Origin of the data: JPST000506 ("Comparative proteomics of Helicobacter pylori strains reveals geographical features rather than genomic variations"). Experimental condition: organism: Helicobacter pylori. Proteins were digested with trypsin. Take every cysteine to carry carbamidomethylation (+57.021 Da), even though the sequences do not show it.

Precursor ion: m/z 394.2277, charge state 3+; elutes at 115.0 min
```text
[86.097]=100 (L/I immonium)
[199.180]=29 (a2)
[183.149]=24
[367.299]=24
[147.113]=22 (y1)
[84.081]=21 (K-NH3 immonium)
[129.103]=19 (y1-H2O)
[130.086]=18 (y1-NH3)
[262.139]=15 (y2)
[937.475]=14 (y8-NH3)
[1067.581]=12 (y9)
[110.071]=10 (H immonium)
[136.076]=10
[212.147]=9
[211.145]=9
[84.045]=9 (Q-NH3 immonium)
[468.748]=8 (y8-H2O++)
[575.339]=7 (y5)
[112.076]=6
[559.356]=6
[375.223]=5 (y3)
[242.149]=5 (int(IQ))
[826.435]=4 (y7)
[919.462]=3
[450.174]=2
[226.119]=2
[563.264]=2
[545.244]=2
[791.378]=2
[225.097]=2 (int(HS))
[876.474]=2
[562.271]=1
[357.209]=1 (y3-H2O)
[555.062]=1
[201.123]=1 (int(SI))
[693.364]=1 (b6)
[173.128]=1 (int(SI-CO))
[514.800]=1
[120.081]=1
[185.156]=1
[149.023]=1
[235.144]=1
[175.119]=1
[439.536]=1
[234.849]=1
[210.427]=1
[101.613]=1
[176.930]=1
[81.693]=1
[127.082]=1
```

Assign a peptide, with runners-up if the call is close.
IIQNHSIIDK 99%

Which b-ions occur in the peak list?
b6.

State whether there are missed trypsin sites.
Count: 0.

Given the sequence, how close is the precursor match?
That is an error of +0.1 ppm, since the calculated m/z is 394.2277.

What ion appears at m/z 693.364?
The peak at m/z 693.364 belongs to b6, i.e. the first 6 residues (IIQNHS), charge 1+.